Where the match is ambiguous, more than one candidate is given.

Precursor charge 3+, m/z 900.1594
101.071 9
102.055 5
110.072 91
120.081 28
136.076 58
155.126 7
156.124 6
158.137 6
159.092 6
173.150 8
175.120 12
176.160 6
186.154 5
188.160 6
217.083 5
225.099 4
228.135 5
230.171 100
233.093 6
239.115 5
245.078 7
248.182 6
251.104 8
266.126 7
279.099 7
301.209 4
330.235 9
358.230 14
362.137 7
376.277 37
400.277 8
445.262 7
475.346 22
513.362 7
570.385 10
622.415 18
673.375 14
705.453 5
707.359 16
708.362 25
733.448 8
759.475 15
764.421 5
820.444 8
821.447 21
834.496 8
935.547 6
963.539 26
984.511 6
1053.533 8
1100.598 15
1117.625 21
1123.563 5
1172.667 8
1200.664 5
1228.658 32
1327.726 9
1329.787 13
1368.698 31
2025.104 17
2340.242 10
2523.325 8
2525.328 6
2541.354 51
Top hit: [+229.1629]-QSIDALK[+229.1629]DWFRDEMQK[+229.1629] via the M+1 peak - likely, 70%
Precursor neutral mass: 2697.456 Da (M+1 peak)
Interpreted peaks: 376.277 (y1) | 764.421 (y4) | 1368.698 (y8) | 2025.104 (y12) | 2340.242 (y15) | 358.230 (b1) | 445.262 (b2) | 673.375 (b4) | 1329.787 (b8) | 330.235 (a1) | 101.071 (immonium Q) | 102.055 (immonium E) | 120.081 (immonium F) | 159.092 (immonium W) | 230.171 (intact tag)

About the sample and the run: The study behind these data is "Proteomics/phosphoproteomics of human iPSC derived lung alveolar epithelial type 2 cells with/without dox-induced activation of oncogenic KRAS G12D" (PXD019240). The sample was prepared from Homo sapiens. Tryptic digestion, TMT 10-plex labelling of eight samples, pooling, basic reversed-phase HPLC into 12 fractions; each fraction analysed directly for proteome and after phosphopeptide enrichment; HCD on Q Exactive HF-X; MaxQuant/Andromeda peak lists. Sample conditions: strain: iPSC line with NKX2-1 GFP and SFTPC tdTomato reporters; material: iPSC-derived alveolar epithelial type 2 cells; genotype: doxycycline-inducible KRAS G12D in AAVS1; extract: whole proteome; tmt mix: doxycycline vs vehicle. Digestion protease: trypsin. Note that the instrument was Q Exactive HF-X. Fragment peaks have been charge-reduced to 1+ wherever their charge could be determined.